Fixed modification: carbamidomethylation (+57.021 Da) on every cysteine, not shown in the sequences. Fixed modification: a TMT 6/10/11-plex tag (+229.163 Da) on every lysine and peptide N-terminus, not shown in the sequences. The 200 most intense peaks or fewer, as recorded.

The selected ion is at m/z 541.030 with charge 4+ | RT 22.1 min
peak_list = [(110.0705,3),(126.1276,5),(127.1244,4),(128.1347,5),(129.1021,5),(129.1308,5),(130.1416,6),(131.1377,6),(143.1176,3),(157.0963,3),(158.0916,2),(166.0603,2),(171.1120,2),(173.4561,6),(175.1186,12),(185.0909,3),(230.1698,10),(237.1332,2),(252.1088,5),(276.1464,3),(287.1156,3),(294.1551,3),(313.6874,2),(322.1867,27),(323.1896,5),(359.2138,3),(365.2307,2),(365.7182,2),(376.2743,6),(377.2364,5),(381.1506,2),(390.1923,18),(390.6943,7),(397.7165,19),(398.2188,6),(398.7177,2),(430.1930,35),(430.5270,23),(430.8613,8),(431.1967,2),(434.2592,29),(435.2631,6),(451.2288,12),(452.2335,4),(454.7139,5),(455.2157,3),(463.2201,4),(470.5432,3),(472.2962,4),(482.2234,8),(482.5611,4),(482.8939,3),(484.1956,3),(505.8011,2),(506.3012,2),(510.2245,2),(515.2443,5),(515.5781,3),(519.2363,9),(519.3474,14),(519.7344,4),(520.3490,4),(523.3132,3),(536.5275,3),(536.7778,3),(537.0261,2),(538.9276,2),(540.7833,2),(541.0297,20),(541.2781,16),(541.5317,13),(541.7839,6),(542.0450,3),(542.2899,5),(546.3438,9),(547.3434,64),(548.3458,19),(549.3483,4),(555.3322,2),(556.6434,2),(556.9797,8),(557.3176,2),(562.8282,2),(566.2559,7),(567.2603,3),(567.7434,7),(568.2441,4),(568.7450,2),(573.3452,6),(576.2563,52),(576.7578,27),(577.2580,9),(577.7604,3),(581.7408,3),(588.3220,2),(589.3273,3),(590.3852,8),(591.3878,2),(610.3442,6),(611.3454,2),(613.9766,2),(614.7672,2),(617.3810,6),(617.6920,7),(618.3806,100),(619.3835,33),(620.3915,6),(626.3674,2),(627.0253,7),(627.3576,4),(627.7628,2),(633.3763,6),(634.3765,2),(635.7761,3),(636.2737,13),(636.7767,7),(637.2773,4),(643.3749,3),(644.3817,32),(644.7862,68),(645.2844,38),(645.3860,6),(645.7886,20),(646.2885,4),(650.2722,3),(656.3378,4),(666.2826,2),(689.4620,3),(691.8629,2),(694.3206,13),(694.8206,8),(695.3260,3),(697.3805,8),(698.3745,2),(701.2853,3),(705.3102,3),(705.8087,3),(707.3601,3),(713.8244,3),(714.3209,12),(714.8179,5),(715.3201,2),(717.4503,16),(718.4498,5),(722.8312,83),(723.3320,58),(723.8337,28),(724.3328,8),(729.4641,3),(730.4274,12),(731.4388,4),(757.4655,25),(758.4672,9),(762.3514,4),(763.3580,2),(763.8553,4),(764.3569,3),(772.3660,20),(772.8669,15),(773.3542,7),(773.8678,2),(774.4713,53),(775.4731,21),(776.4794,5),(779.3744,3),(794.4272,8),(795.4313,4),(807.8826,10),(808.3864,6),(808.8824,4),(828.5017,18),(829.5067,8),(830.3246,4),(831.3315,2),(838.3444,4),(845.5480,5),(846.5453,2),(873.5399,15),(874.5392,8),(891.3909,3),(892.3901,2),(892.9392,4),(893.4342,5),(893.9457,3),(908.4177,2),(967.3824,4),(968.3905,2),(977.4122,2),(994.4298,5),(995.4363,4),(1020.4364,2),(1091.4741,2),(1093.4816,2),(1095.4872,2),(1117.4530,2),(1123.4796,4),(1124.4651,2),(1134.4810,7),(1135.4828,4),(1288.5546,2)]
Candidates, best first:
1. FGLAVGVHNEEGRDEFR 99%
Modifications: only the fixed ones | Formula: C92[13C]4H146N27[15N]O29 | Theoretical neutral mass: 2160.0915 Da | Share of listed intensity explained: 78% | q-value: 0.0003 | Order not shown by the fragments: G12-R13
Fragment ions: 175.1186 y1 | 322.1867 y2 | 451.2288 y3 | 566.2559 y4 | 779.3744 y6 | 390.1923 y6++ | 908.4177 y7 | 454.7139 y7++ | 519.2363 y8++ | 576.2563 y9++ | 1288.5546 y10 | 644.7862 y10++ | 430.1930 y10+++ | 694.3206 y11++ | 463.2201 y11+++ | 722.8312 y12++ | 482.2234 y12+++ | 772.3660 y13++ | 515.2443 y13+++ | 807.8826 y14++ | 538.9276 y14+++ | 892.9392 y16++ | 377.2364 b1 | 434.2592 b2 | 547.3434 b3 | 618.3806 b4 | 717.4503 b5 | 774.4713 b6 | 873.5399 b7 | 505.8011 b8++ | 562.8282 b9++ | 691.8629 b11++ | 613.9766 b15+++ | 158.0916 y1-NH3 | 762.3514 y6-NH3 | 891.3909 y7-NH3 | 1020.4364 y8-NH3 | 510.2245 y8-H2O++ | 1134.4810 y9-NH3 | 567.7434 y9-NH3++ | 635.7761 y10-H2O++ | 636.2737 y10-NH3++ | 713.8244 y12-H2O++ | 714.3209 y12-NH3++ | 763.8553 y13-NH3++ | 519.3474 a3 | 590.3852 a4 | 845.5480 a7 | 536.5275 prec-H2O++++ | 536.7778 prec-NH3++++ | 541.0297 prec++++ | 129.1021 internal-VG-CO | 143.1176 internal-GL-CO | 157.0963 internal-VG | 171.1120 internal-GL | 237.1332 internal-VH | 252.1088 internal-HN | 294.1551 internal-GVH | 381.1506 internal-HNE | 110.0705 Imm-H | 230.1698 cleaved tag | 126.1276 reporter ion | 127.1244 reporter ion | 128.1347 reporter ion | 129.1308 reporter ion | 130.1416 reporter ion | 131.1377 reporter ion | 323.1896 y2 isotope | 390.6943 y6++ isotope | 430.5270 y10+++ isotope | 430.8613 y10+++ 2nd isotope | 431.1967 y10+++ 3rd isotope | 435.2631 b2 isotope | 452.2335 y3 isotope | 455.2157 y7++ isotope | 482.5611 y12+++ isotope | 482.8939 y12+++ 2nd isotope | 506.3012 b8++ isotope | 515.5781 y13+++ isotope | 519.7344 y8++ isotope | 520.3490 a3 isotope | 537.0261 prec-NH3++++ isotope | 541.2781 prec++++ isotope | 541.5317 prec++++ 2nd isotope | 541.7839 prec++++ 3rd isotope | 548.3458 b3 isotope | 549.3483 b3 2nd isotope | 567.2603 y4 isotope | 568.2441 y9-NH3++ isotope | 568.7450 y9-NH3++ 2nd isotope | 576.7578 y9++ isotope | 577.2580 y9++ 2nd isotope | 577.7604 y9++ 3rd isotope | 591.3878 a4 isotope | 619.3835 b4 isotope | 620.3915 b4 2nd isotope | 636.7767 y10-NH3++ isotope | 637.2773 y10-NH3++ 2nd isotope | 645.2844 y10++ isotope | 645.7886 y10++ 2nd isotope | 646.2885 y10++ 3rd isotope | 694.8206 y11++ isotope | 695.3260 y11++ 2nd isotope | 714.8179 y12-NH3++ isotope | 715.3201 y12-NH3++ 2nd isotope | 718.4498 b5 isotope | 723.3320 y12++ isotope | 723.8337 y12++ 2nd isotope | 724.3328 y12++ 3rd isotope | 763.3580 y6-NH3 isotope | 764.3569 y13-NH3++ isotope | 772.8669 y13++ isotope | 775.4731 b6 isotope | 776.4794 b6 2nd isotope | 808.3864 y14++ isotope | 808.8824 y14++ 2nd isotope | 846.5453 a7 isotope | 874.5392 b7 isotope | 892.3901 y7-NH3 isotope | 893.4342 y16++ isotope | 1135.4828 y9-NH3 isotope

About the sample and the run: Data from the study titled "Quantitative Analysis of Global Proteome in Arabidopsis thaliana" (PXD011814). Organism: Arabidopsis thaliana. Experimental condition: material: seedling. Digested with trypsin. Acquired on Q Exactive with HCD.